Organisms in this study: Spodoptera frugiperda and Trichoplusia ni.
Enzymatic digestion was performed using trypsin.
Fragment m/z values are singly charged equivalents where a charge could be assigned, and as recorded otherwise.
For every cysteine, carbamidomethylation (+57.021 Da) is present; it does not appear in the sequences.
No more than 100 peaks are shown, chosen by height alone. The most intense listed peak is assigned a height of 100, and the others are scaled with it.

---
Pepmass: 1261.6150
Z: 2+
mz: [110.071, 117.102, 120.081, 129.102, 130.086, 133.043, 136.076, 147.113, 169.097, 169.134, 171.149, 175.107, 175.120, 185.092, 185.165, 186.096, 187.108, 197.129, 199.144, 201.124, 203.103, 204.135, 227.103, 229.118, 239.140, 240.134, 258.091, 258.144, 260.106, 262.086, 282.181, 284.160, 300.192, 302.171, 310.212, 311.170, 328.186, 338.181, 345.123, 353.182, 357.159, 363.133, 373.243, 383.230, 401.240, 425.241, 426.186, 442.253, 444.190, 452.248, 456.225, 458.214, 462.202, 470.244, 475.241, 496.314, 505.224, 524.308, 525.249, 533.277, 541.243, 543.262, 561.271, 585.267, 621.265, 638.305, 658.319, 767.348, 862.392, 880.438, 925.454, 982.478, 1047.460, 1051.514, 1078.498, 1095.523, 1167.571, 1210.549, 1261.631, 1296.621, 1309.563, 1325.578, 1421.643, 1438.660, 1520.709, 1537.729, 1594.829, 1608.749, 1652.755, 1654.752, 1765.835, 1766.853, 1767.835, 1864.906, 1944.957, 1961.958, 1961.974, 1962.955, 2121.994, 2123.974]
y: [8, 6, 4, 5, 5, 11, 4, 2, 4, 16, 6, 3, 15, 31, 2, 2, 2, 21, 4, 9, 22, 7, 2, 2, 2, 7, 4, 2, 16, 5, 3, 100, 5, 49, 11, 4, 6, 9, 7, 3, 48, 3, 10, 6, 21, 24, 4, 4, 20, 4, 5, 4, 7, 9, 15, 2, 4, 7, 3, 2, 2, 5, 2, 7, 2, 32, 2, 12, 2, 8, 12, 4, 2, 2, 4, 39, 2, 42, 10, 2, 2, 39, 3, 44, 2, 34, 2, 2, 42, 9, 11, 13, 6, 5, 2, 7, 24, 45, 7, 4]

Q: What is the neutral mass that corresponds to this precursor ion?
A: 2521.215 Da. Working: subtract the proton mass 1.00728 from the m/z, then multiply by 2.

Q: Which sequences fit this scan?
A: TTVVCPVIDVIDDNTLEYHYR
Est. probability: 99%
Could also be: -

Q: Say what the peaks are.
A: b3-H2O (284.160), b3 (302.171), internal-VCP (357.159), y11 (1438.660), y9 (1210.549), y13 (1652.755), y8 (1095.523), y10 (1325.578), y12 (1537.729), y4 (638.305), b2-H2O (185.092), internal-PVID (425.241), b2 (203.103), b4 (401.240), internal-PV (197.129), internal-PV-CO (169.134), internal-VC (260.106), y3 (475.241), y1 (175.120), y14 M+1 (1766.853), y5 (767.348), internal-PVI (310.212), y14 (1765.835), Imm-C(cam) (133.043), a4 (373.243), y2 (338.181), internal-CPVI (470.244), internal-TV (201.124), Imm-H (110.071), y6 (880.438), internal-PVIDV (524.308), y17 (2121.994), y16 (1961.958), internal-VV-CO (171.149), internal-VID (328.186), b4-H2O (383.230), y15 (1864.906), b5-H2O (543.262), internal-TVV (300.192), internal-VVCP (456.225), y3-NH3 (458.214), Imm-Y (136.076), internal-CP (258.091), internal-VV (199.144), y8-NH3 (1078.498), y11-NH3 (1421.643), a2 (175.107), internal-TVV-H2O (282.181), internal-ID (229.118), a5 (533.277), b5 (561.271), y12-NH3 (1520.709), b2-H2O M+1 (186.096), b6 (658.319)